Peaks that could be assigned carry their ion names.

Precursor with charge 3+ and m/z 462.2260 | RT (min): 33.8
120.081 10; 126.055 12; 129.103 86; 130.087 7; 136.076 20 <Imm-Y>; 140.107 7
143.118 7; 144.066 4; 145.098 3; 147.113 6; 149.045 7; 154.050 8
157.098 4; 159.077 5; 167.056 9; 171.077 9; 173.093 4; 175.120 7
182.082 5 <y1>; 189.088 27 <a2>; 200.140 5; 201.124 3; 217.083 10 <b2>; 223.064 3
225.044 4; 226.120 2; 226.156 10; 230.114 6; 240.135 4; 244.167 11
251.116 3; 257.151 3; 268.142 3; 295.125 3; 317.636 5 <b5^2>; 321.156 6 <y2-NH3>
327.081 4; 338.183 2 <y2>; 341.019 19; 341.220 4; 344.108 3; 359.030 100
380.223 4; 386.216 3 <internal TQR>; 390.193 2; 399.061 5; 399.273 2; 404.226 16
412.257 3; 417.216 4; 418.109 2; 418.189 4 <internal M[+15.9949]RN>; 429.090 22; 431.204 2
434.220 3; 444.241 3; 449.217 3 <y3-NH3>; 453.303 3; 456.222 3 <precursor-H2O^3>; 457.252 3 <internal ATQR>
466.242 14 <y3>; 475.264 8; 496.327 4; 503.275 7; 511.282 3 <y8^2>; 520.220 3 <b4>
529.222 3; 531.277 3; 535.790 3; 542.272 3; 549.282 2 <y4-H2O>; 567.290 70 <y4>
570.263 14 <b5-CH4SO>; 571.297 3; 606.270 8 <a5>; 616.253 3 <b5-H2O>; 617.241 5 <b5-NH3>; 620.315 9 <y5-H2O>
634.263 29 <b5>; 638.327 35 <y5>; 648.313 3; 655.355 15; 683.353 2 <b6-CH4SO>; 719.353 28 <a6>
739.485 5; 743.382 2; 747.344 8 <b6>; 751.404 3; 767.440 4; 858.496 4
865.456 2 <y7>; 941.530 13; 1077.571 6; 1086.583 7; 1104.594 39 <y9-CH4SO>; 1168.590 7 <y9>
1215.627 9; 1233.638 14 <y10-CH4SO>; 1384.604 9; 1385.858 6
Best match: SEM[+15.9949]RNLATQRY
How sure: secure
Chemical formula: C56H93N19O20S
Precursor error: -0.2 ppm
Explained intensity: 40%
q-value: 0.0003
Source protein: WASH complex subunit 4 (WASHC4, Q2M389)
Species: Homo sapiens
Order not fixed by the main ion series: S1-E2

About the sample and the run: The analysed material came from Homo sapiens. Experimental condition: material: lung tumor tissue; clinical group: non-small cell lung carcinoma; extract: MHC class I immunoprecipitation (W6/32), eluted peptides. A protease was not used on the sample before the peptides were measured. The peptides were measured on orbitrap.